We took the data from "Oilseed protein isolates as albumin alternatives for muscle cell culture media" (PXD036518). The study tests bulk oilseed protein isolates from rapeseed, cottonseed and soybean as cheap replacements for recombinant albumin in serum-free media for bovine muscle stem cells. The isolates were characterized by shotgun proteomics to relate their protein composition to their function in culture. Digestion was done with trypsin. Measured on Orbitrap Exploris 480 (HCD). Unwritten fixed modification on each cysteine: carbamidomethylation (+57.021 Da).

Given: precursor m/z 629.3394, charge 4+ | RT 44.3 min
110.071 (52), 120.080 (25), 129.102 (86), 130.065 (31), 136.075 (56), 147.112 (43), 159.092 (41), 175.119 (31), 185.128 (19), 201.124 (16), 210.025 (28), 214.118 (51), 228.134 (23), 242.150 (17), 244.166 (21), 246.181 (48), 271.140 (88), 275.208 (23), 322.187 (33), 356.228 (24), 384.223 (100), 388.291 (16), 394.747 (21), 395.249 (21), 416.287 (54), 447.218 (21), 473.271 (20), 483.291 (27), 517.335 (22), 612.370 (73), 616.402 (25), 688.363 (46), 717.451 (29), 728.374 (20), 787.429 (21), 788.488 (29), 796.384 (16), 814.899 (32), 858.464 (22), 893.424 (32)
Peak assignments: 147.11 -> y1 +K; 275.21 -> y2 +K; 388.29 -> y3 +L; 517.34 -> y4 +E; 616.40 -> y5 +V; 717.45 -> y6 +T; 788.49 -> y7 +A; 394.75 -> y7^2+; 185.13 -> b2 +LA; 322.19 -> b3 +H; 129.10 -> y1-H2O; 228.13 -> internal GVA; 110.07 -> immonium H; 136.08 -> immonium Y
Matches:
1) LAHLYEVGEDKDLSGVATVELKK - fairly confident, 90%
Mods: none
Mass error: -3.7 ppm
Explained intensity: 34%
Neutral mass: 2513.328 Da
Order not shown by the fragments: L1-A2, L4-V16